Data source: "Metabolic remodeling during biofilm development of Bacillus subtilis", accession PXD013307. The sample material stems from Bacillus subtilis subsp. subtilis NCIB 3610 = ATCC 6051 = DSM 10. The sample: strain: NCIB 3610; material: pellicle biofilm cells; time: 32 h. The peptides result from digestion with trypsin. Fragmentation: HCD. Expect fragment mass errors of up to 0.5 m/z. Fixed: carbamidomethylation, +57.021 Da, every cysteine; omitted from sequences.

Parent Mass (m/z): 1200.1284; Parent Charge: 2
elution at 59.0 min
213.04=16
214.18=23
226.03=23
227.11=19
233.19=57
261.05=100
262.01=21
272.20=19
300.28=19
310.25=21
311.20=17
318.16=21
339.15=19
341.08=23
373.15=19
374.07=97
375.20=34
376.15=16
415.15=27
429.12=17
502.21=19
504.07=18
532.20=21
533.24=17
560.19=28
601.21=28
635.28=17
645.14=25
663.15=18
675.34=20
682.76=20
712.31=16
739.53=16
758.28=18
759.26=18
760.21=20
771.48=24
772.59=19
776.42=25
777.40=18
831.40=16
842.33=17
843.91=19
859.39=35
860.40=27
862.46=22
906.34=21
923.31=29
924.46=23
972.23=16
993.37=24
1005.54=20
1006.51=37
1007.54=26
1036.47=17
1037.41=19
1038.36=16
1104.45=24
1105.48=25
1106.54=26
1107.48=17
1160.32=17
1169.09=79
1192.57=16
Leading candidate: M(ox)LLGEDTFLPCTPHGIVELLK
ID confidence: secure
Theoretical neutral mass: 2398.2276 Da
Mass error: +6.1 ppm
Intensity explained: 37%
Protein: Bifunctional protein FolD (folD, P54382)
Organism: Bacillus subtilis
Neutral mass: 2398.242 Da
Peak assignments: 261.05 is b2; 374.07 is b3; 233.19 is a2; 375.20 is b3 isotope; 923.31 is b8; 601.21 is y5; 560.19 is b5; 1106.54 is y10; 1105.48 is a10; 771.48 is y7; 532.20 is a5; 1005.54 is y9; 675.34 is b6; 373.15 is y3; 502.21 is y4; 758.28 is b7-H2O; 1036.47 is b9; 1107.48 is y10 isotope